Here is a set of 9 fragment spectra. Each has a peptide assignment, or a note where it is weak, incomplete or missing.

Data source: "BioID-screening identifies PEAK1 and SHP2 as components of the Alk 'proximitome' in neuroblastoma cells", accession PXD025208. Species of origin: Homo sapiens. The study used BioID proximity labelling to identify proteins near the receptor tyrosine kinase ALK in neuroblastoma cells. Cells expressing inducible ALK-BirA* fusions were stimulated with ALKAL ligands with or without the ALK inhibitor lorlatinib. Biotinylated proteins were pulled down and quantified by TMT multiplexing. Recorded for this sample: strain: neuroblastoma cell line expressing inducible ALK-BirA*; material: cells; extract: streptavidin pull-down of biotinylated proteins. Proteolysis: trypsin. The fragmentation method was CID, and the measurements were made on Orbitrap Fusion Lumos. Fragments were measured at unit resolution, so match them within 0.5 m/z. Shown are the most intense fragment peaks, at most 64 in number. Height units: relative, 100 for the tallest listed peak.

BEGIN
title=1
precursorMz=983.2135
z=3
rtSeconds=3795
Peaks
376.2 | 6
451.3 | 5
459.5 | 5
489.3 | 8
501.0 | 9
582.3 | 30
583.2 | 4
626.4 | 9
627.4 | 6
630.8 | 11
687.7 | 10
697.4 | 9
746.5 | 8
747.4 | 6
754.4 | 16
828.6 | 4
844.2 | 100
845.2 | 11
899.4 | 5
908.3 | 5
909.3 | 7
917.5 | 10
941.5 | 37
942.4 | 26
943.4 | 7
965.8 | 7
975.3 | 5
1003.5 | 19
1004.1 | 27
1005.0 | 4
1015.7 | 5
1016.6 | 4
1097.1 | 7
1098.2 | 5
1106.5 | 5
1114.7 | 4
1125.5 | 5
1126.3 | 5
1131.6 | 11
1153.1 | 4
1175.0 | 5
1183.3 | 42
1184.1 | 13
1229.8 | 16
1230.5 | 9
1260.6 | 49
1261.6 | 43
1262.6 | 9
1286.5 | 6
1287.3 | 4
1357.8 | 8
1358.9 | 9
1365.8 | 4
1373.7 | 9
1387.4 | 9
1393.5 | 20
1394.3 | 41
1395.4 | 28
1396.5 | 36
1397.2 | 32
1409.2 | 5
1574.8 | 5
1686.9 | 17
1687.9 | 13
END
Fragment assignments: y1 +K(tmtpro) 451.3 | y2 +M 582.3 | y3 +D 697.4 | y5 +PF 941.5 | y6 +K(tmtpro) 1373.7 | y6²⁺ 687.7 | y9 +PSE 1686.9 | y9²⁺ 844.2 | y12²⁺ +TLE 1015.7 | y13²⁺ +Y 1097.1 | y15²⁺ +HQ 1229.8 | b1 +(tmtpro)-A 376.2 | b2 +L 489.3 | b3 +H 626.4 | b4 +Q 754.4 | b5 +Y 917.5 | b7 +TL 1131.6 | b8 +E 1260.6 | b8²⁺ 630.8 | b9 +P 1357.8 | b12²⁺ +SEK(tmtpro) 1003.5 | b14²⁺ +PF 1125.5 | b15²⁺ +D 1183.3 | b7-NH3 1114.7 | y2 isotope 583.2 | y5 isotope 942.4 | b8 isotope 1261.6 | y9 isotope 1687.9
Peptide: (tmtpro)-ALHQYTLEPSEK(tmtpro)PFDMK(tmtpro) as its M+1 isotope (very high)
Molecular formula: C116[13C]21H215N25[15N]6O37S
Monoisotopic mass: 2945.6143 Da
Share of listed intensity explained: 59%
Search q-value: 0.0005

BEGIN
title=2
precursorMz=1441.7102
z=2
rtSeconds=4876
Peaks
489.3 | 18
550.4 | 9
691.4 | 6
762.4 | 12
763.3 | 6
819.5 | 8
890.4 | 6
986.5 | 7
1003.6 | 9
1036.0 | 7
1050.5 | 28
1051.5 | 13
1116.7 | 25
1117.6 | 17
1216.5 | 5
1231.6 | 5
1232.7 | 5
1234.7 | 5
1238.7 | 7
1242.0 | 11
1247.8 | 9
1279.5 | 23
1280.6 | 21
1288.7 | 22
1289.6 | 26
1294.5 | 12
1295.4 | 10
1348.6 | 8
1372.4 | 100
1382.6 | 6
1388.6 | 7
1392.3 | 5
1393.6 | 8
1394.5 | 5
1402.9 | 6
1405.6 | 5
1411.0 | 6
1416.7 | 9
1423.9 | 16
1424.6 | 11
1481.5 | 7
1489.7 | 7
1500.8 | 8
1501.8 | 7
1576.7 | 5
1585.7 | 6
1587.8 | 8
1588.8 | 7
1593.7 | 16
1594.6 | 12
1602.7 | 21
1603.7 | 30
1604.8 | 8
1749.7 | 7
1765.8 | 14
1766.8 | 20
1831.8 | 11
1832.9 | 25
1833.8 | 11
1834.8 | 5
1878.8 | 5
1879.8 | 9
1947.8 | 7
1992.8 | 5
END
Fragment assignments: y6 691.4 | y7 +A 762.4 | y8 +Q 890.4 | y9 +L 1003.6 | y10 +I 1116.7 | y11 +D 1231.6 | y12 +G 1288.7 | y15 +N(deam)SL 1603.7 | y17 +ND 1832.9 | y18 +D 1947.8 | b7 1050.5 | b9 +ND 1279.5 | b14 1766.8 | b15 +I 1879.8 | b16 +L 1992.8 | y9-NH3 986.5 | y15-H2O 1585.7 | b12-H2O 1576.7 | b14-NH3 1749.7 | y4 or b2 489.3 | y7 isotope 763.3 | b7 isotope 1051.5 | y10 isotope 1117.6 | y11 isotope 1232.7 | b9 isotope 1280.6 | y15 isotope 1604.8 | y17 isotope 1833.8
Peptide: (tmtpro)-LASETEDNDN(deam)SLGDILQASDNLSR (very low) / (tmtpro)-LASETEDNDNSLGDILQASDNLSR as its M+1 isotope (very low) / (tmtpro)-LASETEDN(deam)DNSLGDILQASDNLSR (very low)

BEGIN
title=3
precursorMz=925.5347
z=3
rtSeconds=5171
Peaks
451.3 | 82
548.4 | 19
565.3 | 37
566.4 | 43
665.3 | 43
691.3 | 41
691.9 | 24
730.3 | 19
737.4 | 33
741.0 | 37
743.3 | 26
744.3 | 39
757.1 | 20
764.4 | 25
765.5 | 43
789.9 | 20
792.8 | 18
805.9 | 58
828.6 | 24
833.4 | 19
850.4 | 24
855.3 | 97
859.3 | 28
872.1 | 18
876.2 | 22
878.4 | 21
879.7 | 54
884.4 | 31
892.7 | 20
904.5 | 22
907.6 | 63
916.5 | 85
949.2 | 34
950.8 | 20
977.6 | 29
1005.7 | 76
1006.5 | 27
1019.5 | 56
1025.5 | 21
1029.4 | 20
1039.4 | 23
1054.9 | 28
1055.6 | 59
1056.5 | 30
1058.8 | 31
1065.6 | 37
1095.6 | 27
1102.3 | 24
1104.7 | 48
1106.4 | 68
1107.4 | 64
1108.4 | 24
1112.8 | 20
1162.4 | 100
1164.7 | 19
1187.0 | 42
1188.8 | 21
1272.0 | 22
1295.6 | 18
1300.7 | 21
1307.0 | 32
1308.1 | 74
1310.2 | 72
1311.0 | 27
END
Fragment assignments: y1 +K(tmtpro) 451.3 | y2 +D 566.4 | y3 +V 665.3 | y4 +V 764.4 | y5 +D 879.7 | y6 +W 1065.6 | y7 +V 1164.7 | y12²⁺ 1019.5 | b4 737.4 | b5 +I 850.4 | b8²⁺ +VK(tmtpro)V 741.0 | b9²⁺ +E 805.9 | b10²⁺ +V 855.3 | b12²⁺ +WD 1005.7 | b14²⁺ +VV 1104.7 | b15²⁺ +D 1162.4 | y2-H2O 548.4 | b14-H2O²⁺ 1095.6
Peptide: (tmtpro)-TTDDIVK(tmtpro)VEVWDVVDK(tmtpro) as its M+1 isotope (very high)
Molecular formula: C107[13C]21H208N22[15N]6O38
Monoisotopic mass: 2772.5731 Da
Share of listed intensity explained: 37%
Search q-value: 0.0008

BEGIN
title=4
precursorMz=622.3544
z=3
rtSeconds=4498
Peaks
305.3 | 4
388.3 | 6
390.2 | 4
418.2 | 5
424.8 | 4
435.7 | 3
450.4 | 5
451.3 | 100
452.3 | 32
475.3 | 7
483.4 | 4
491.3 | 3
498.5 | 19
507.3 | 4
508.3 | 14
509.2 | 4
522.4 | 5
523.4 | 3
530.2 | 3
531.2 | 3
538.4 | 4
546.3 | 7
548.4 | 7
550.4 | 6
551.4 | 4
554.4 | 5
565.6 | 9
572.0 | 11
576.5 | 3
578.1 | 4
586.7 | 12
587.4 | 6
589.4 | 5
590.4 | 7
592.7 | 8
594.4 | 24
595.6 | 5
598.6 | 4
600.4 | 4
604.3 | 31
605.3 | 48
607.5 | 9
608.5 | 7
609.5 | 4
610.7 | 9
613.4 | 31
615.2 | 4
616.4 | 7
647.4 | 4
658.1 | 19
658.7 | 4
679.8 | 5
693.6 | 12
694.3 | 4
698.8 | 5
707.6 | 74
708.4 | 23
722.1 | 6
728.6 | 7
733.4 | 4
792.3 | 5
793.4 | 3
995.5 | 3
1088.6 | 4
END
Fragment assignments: y1 +K(tmtpro) 451.3 | y2 +V 550.4 | y3 +G 607.5 | y7²⁺ 565.6 | b3 +(tmtpro)-TIQ 647.4 | b6 +SNF 995.5 | b6²⁺ 498.5 | b7²⁺ +F 572.0 | b9²⁺ +DG 658.1 | b10²⁺ +V 707.6 | a2 491.3 | y1 isotope 452.3
Peptide: (tmtpro)-TIQSNFFDGVK(tmtpro) as its M+1 isotope (very high)
Molecular formula: C73[13C]14H136N16[15N]4O24
Monoisotopic mass: 1863.0387 Da
Share of listed intensity explained: 41%
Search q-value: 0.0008

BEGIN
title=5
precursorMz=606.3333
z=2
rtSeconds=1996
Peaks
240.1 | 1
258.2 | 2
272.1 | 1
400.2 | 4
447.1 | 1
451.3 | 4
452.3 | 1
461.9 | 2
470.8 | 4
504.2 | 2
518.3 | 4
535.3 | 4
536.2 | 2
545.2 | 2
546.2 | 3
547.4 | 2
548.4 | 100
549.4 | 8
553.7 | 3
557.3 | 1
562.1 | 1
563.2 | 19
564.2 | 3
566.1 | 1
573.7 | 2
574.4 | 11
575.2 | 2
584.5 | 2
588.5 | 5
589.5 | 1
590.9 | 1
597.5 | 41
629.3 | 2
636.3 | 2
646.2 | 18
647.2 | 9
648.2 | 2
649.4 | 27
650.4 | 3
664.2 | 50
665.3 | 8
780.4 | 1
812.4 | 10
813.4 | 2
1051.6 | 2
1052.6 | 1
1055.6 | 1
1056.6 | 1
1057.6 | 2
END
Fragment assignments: y1 +K(tmtpro) 451.3 | y2 +P 548.4 | y3 +T 649.4 | y4 +Y 812.4 | y5²⁺ +Q 470.8 | b4 400.2 | b5 +Y 563.2 | b6 +T 664.2 | b5-NH3 546.2 | b6-H2O 646.2 | precursor-H2O²⁺ 597.5 | y1 isotope 452.3 | y2 isotope 549.4 | b5 isotope 564.2 | b6-H2O isotope 647.2 | y3 isotope 650.4 | b6 isotope 665.3 | y4 isotope 813.4
Peptide: AAEQYTPK(tmtpro) (very high)
Molecular formula: C48[13C]7H87N11[15N]2O17
Monoisotopic mass: 1210.6518 Da
Mass error: +0.2 ppm
Share of listed intensity explained: 82%
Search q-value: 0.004

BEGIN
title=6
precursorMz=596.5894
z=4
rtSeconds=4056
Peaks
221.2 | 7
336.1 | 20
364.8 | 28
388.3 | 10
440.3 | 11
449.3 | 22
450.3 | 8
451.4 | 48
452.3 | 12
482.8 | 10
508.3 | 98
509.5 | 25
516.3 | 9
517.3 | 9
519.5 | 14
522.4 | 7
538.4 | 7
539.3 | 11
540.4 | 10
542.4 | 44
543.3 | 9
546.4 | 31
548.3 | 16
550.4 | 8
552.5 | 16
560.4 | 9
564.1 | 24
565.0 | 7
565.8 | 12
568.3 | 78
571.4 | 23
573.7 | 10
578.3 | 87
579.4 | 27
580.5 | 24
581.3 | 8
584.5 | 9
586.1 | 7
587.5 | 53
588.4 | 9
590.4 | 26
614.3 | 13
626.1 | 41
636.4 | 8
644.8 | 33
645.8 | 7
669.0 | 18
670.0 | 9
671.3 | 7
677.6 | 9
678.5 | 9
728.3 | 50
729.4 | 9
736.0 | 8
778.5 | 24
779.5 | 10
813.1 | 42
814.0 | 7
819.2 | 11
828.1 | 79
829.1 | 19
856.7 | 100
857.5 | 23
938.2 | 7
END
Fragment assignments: y1 +K(tmtpro) 451.4 | y2 +G 508.3 | y3 +Y 671.3 | y4 +G 728.3 | y4²⁺ 364.8 | y8²⁺ 571.4 | b3 +(tmtpro)-AFL 636.4 | b11²⁺ 778.5 | b12²⁺ +V 828.1 | b13²⁺ +G 856.7 | b14²⁺ +Y 938.2 | b12-H2O²⁺ 819.2 | y1 isotope 452.3 | y2 isotope 509.5 | y4 isotope 729.4
Peptide: (tmtpro)-AFLIEPEHVNTVGYGK(tmtpro) as its M+1 isotope (very high)
Molecular formula: C98[13C]14H174N22[15N]4O30
Monoisotopic mass: 2381.3240 Da
Share of listed intensity explained: 37%
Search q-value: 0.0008

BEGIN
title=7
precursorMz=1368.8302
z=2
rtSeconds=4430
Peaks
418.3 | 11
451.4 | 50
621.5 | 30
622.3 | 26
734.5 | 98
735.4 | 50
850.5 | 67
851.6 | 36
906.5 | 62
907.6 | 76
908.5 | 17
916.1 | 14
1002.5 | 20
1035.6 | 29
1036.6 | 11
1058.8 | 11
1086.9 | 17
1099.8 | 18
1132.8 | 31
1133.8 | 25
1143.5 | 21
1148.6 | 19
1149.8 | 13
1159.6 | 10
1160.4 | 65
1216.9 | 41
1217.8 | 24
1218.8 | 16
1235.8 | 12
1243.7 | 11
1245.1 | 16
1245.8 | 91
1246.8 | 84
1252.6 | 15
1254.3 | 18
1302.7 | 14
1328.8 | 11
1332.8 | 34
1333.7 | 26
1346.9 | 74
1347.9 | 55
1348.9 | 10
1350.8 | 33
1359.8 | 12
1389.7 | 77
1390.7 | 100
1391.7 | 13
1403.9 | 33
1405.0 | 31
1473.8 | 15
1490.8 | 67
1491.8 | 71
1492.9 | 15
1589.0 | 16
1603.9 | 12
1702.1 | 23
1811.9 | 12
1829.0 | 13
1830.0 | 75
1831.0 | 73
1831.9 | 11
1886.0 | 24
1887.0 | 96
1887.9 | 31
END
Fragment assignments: y1 +K(tmtpro) 451.4 | y3 +GL 621.5 | y4 +L 734.5 | y6 +GD 906.5 | y7 +E 1035.6 | y8 +L 1148.6 | y9 +S 1235.8 | y10 +P 1332.8 | y11 +G 1389.7 | y12 +T 1490.8 | y13 +I 1603.9 | y15 +PQ 1829.0 | y16 +G 1886.0 | y17²⁺ +K(tmtpro) 1159.6 | b1 +(tmtpro)-L 418.3 | b2 +K(tmtpro) 850.5 | b3 +G 907.6 | b5 +PQ 1132.8 | b6 +I 1245.8 | b7 +T 1346.9 | b8 +G 1403.9 | b12 1830.0 | b13 +G 1887.0 | y12-NH3 1473.8 | y15-NH3 1811.9 | b7-H2O 1328.8 | y4 isotope 735.4 | b2 isotope 851.6 | b3 isotope 908.5 | y7 isotope 1036.6 | b5 isotope 1133.8 | y8 isotope 1149.8 | b6 isotope 1246.8 | y10 isotope 1333.7 | b7 isotope 1347.9 | b8 isotope 1405.0 | y12 isotope 1491.8 | b12 isotope 1831.0 | b13 isotope 1887.9
Peptide: (tmtpro)-LK(tmtpro)GPQITGPSLEGDLGLK(tmtpro) as its M+1 isotope (very high)
Molecular formula: C105[13C]21H214N24[15N]6O35
Monoisotopic mass: 2734.6415 Da
Share of listed intensity explained: 74%
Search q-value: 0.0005

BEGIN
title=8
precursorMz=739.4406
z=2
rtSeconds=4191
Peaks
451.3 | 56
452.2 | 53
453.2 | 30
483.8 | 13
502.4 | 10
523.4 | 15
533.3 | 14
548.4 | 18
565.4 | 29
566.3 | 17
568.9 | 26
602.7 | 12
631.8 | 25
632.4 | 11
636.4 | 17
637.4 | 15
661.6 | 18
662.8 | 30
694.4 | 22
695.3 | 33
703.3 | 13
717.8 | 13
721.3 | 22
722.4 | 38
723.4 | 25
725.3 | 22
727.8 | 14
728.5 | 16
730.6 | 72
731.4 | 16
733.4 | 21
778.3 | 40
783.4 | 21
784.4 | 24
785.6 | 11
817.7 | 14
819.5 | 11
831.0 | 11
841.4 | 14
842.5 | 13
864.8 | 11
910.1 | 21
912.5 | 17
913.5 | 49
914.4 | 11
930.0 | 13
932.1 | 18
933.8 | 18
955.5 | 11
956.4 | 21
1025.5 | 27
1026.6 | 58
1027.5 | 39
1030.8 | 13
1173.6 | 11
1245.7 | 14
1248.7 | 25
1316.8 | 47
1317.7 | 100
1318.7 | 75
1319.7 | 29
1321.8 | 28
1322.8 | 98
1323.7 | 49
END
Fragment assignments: y1 +K(tmtpro) 451.3 | y3 +NA 636.4 | y4 +F 783.4 | y5 +E 912.5 | y6 +I 1025.5 | b2 +(tmtpro)-FI 565.4 | b3 +E 694.4 | b4 +F 841.4 | b5 +N 955.5 | b6 +A 1026.6 | b6 isotope 1027.5
Peptide: (tmtpro)-FIEFNAK(tmtpro) as its M+1 isotope (very high)
Molecular formula: C58[13C]14H111N11[15N]4O17
Monoisotopic mass: 1475.8633 Da
Share of listed intensity explained: 18%
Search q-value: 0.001

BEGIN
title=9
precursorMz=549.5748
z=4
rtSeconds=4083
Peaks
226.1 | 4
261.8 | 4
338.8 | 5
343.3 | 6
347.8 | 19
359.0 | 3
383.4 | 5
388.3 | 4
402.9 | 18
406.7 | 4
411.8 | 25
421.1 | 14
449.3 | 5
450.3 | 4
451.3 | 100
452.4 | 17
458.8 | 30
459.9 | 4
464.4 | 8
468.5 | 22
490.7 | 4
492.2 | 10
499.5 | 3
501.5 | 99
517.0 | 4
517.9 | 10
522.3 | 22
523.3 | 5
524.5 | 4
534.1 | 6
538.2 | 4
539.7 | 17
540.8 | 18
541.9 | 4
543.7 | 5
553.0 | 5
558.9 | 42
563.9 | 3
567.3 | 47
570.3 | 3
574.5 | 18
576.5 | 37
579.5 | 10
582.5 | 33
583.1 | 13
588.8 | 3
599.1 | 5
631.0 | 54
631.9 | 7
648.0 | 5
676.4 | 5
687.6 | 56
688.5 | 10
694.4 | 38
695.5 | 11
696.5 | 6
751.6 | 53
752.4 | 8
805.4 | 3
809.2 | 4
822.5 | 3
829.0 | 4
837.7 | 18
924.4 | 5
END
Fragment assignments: y1 +K(tmtpro) 451.3 | y2 +A 522.3 | y3 +G 579.5 | y4 +N(deam) 694.4 | y4²⁺ 347.8 | y5 +Q 822.5 | y5²⁺ 411.8 | y6²⁺ +L 468.5 | b2 +(tmtpro)-GH 499.5 | b3 +A 570.3 | b7²⁺ 517.9 | b8²⁺ +L 574.5 | b9²⁺ +L 631.0 | b9³⁺ 421.1 | b10²⁺ +L 687.6 | b10³⁺ 458.8 | b11²⁺ +Q 751.6 | b11³⁺ 501.5 | b12³⁺ +N(deam) 539.7 | b13²⁺ +G 837.7 | b13³⁺ 558.9 | b14³⁺ +A 582.5 | y4-H2O 676.4 | y1 isotope 452.4 | y2 isotope 523.3 | y4 isotope 695.5
Peptide: (tmtpro)-GHADIVHLLLQN(deam)GAK(tmtpro) (very high)
Molecular formula: C86[13C]14H165N23[15N]4O27
Monoisotopic mass: 2194.2719 Da
Mass error: -0.8 ppm
Share of listed intensity explained: 71%
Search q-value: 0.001